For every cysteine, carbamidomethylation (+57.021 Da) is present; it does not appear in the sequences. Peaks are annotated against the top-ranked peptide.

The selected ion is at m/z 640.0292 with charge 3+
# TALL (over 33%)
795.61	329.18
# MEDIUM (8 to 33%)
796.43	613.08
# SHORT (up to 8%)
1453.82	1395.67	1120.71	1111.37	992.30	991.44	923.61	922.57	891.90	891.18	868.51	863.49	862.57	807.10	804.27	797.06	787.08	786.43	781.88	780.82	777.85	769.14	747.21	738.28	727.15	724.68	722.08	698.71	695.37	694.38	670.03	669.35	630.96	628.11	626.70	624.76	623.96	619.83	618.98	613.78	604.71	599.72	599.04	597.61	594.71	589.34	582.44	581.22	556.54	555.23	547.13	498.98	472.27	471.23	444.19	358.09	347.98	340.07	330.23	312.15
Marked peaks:
y(3)-NH3	312.15
y(3)	329.18
b(3)-H2O	340.07
b(3)	358.09
y(4)	444.19
b(4)	471.23
b(9)^2	498.98
b(10)^2	556.54
y(5)	581.22
b(11)^2	613.08
b(12)^2	669.35
y(6)	694.38
y(6) isotope	695.37
y(13)^2	724.68
b(14)-H2O^2	786.43
b(14)^2	795.61
y(15)^2	862.57
b(8)	868.51
y(16)^2	891.18
y(8)	922.57
y(8) isotope	923.61
Possible sequences: {"HGYIKGIVKDIIHDPGR": "99%"}
PTMs: none
Chemical formula: C87H140N26O23
Monoisotopic mass: 1917.0585 Da
Mass error: +3.8 ppm
Share of listed intensity explained: 62%
Bond coverage: 11 of 16
Protein: Large ribosomal subunit protein uL2 (RPL8, P62917)
Measured neutral mass: 1917.066 Da

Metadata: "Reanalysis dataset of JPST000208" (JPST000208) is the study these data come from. Taxonomy: Homo sapiens. Sample details: material: cultured cells; health: colorectal cancer; mixed cell lines: SW480 (non-metastatic) and SW620 (metastatic). For digestion, trypsin was used. Acquisition instrument: LTQ Orbitrap Velos. Fragments were measured at unit resolution, so match them within 0.5 m/z.